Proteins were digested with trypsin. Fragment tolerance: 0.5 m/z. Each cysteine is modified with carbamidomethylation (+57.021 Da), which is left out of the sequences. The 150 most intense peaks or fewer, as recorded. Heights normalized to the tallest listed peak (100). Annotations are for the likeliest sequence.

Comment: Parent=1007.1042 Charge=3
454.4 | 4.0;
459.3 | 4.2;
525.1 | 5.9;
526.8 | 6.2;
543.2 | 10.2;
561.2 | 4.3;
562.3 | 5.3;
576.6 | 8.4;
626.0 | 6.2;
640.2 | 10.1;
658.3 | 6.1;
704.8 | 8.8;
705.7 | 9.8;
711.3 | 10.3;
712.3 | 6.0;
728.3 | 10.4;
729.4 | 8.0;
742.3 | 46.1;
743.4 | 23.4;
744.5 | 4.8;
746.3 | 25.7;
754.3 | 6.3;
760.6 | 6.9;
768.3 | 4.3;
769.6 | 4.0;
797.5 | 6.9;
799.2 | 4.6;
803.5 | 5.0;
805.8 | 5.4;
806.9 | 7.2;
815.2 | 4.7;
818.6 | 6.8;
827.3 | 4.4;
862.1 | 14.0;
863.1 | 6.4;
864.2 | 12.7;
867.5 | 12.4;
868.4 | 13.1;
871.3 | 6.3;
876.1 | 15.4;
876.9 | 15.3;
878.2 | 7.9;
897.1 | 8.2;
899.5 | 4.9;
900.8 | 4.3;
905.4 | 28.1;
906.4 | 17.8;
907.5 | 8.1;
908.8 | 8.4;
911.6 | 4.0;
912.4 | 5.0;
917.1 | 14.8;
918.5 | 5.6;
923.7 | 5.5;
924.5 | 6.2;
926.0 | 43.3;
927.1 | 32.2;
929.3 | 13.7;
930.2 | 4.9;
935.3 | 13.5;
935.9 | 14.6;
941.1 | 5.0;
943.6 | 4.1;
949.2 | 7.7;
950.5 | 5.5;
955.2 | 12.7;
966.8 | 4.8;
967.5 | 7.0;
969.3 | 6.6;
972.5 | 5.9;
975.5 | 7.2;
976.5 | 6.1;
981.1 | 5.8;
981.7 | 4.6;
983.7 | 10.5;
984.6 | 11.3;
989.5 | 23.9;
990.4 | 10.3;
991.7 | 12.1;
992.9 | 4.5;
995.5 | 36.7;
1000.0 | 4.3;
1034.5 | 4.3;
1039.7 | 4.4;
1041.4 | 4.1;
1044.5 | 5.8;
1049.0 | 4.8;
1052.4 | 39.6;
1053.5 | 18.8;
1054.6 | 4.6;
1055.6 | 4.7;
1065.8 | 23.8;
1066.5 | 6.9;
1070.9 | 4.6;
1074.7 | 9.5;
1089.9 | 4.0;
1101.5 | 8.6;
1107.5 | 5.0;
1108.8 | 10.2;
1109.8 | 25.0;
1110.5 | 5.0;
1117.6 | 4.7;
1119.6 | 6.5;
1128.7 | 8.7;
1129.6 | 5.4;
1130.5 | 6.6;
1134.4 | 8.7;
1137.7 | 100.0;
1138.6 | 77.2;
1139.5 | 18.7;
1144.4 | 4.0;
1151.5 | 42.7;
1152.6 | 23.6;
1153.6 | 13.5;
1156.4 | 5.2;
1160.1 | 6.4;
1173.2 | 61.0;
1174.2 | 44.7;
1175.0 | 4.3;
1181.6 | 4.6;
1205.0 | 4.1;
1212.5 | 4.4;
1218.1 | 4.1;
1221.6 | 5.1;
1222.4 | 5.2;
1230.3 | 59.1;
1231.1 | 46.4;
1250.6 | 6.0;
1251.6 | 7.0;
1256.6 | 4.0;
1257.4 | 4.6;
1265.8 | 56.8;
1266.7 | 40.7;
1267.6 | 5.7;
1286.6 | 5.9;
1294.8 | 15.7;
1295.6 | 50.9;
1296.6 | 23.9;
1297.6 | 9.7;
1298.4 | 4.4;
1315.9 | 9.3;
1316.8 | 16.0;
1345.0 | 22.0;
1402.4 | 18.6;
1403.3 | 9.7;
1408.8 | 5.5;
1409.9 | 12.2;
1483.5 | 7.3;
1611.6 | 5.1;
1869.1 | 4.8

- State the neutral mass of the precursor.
  (m/z − 1.00728) × 3 = 3018.291 Da.

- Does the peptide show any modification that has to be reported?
  No, none.

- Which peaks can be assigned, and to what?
    742.3 y6
  905.4 y7
  1052.4 y8
  1151.5 y9
  1250.6 y10
  1408.8 y12
  862.1 y15 2+
  1065.8 y18 2+
  1137.7 y20 2+
  1173.2 y21 2+
  1230.3 y22 2+
  1265.8 y23 2+
  1315.9 y24 2+
  1345.0 y25 2+
  897.1 y25 3+
  1402.4 y26 2+
  561.2 b6
  746.3 b8
  1611.6 b16
  984.6 b20 2+
  1034.5 y8-H2O
  1134.4 y9-NH3
  1128.7 y20-H2O 2+
  543.2 b6-H2O
  728.3 b8-H2O
  926.0 b19-H2O 2+
  704.8 y12 2+ or y18-H2O 3+
  935.3 y26 3+ or b19 2+
  743.4 y6 M+1
  906.4 y7 M+1
  1053.5 y8 M+1
  1152.6 y9 M+1

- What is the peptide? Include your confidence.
  SEDGTANAGSDYENAEGTVVFYPMETHK
How sure: firm
Alternative assignments: none close

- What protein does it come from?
  Calx-beta domain-containing protein (A0A8W8HRQ7), residues 162 to 189 (other genes whose proteins hold it: 1).

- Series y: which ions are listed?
  y6, y7, y8, y9, y10, y12, y15, y18, y20, y21, y22, y23, y24, y25 and y26.

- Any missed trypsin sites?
  There are none.

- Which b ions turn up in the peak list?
  b6, b8, b16 and b20.